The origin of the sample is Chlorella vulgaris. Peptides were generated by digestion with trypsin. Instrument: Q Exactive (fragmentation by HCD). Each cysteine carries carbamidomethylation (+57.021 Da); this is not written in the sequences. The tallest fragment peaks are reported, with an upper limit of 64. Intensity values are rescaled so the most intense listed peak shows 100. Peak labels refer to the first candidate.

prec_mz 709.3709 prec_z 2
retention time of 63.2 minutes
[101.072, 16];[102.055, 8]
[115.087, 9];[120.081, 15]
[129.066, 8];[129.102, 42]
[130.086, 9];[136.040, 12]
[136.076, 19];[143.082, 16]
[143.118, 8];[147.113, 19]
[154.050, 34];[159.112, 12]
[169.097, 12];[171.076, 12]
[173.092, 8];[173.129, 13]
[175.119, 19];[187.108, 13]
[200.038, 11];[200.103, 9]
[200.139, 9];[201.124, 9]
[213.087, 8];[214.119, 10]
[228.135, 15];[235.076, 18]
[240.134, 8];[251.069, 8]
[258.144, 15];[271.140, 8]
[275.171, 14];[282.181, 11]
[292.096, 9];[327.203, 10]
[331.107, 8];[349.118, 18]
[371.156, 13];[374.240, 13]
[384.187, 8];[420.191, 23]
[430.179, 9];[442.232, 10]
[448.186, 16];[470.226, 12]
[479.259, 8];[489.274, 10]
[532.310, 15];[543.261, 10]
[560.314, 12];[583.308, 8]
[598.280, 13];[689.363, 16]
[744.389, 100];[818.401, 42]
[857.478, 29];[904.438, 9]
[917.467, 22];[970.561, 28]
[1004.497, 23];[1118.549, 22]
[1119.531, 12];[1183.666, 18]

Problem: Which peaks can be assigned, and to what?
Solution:
147.113,y1 +K
275.171,y2 +Q
374.240,y3 +V
532.310,y5 +SA
744.389,y7 +PD
857.478,y8 +L
970.561,y9 +L
1183.666,y12 +GGV
235.076,b2 +SM(+15.99)
292.096,b3 +G
349.118,b4 +G
448.186,b5 +V
129.102,y1-H2O
130.086,y1-NH3
258.144,y2-NH3
171.076,b2-CH4SO
331.107,b4-H2O
384.187,b5-CH4SO
430.179,b5-H2O
543.261,b6-H2O
420.191,a5
214.119,internal GGV
327.203,internal GGVL
371.156,internal PDSA
470.226,internal PDSAV
598.280,internal PDSAVQ
101.072,immonium Q

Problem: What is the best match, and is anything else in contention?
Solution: SM(+15.99)GGVLLPDSAVQK
How sure: very high

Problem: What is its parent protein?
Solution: Protein groES (D9Q98_003044, A0A9D4YZE7), residues 24 to 37.

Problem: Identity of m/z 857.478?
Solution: The peak at m/z 857.478 comes from y8, that is, the last 8 residues (LPDSAVQK), charge 1+.